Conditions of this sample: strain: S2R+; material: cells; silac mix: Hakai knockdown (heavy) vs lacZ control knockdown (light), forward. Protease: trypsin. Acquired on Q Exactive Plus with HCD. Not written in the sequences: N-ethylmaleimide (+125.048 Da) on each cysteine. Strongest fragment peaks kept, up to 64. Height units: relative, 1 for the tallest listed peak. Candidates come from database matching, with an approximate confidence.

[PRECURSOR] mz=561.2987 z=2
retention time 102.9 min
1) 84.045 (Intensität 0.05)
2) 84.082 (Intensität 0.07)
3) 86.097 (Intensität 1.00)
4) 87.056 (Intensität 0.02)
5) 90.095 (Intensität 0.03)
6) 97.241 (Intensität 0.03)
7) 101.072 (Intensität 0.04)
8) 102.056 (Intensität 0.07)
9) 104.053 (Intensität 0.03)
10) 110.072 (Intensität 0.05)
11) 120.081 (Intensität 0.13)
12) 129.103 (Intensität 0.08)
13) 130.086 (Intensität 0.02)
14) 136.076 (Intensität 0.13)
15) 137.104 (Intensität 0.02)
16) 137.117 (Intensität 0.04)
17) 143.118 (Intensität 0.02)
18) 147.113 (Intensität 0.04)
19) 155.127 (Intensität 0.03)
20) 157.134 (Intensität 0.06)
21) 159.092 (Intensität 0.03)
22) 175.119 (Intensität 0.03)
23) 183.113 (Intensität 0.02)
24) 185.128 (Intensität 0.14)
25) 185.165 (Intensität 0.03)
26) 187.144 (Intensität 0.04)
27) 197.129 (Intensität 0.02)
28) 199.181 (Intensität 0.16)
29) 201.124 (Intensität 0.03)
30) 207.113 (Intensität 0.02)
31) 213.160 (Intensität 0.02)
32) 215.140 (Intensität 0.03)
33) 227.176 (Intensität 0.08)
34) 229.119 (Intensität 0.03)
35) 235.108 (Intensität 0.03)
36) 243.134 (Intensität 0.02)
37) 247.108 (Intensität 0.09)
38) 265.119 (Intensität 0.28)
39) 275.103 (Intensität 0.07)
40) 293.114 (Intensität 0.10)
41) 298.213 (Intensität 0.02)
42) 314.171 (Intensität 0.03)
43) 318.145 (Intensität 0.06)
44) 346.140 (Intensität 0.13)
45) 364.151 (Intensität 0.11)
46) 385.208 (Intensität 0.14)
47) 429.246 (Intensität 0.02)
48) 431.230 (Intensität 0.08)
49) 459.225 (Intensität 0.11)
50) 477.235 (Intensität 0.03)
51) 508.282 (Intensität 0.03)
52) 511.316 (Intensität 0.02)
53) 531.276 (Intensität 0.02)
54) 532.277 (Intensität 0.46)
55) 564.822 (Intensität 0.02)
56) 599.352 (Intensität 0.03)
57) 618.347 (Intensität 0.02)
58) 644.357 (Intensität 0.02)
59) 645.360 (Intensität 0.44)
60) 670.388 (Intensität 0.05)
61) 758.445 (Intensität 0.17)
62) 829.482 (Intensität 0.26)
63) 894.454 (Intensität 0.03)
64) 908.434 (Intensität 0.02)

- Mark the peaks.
  y1 +R[Label:13C(6)15N(4)]	185.128
y2 +E	314.171
y3 +A	385.208
y4 +F	532.277
y5 +L	645.360
y6 +L	758.445
y7 +A	829.482
b2 +EY	293.114
b3 +A	364.151
b4 +L	477.235
b2-H2O	275.103
b3-H2O	346.140
b4-H2O	459.225
a1	102.056
a2	265.119
internal LL-CO	199.181
internal YA-CO	207.113
internal LL	227.176
internal YA	235.108
internal ALL	298.213
imm E-H2O	84.045
imm L/I	86.097
imm F	120.081
imm Y	136.076

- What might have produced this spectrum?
  EYALLFAER[Label:13C(6)15N(4)] [very strong]

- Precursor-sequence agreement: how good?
  The deviation from the calculated m/z of 561.2969 is +3.2 ppm.

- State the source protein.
  Peroxisomal multifunctional enzyme type 2 (Mfe2, Q9VXJ0), residues 27 to 35.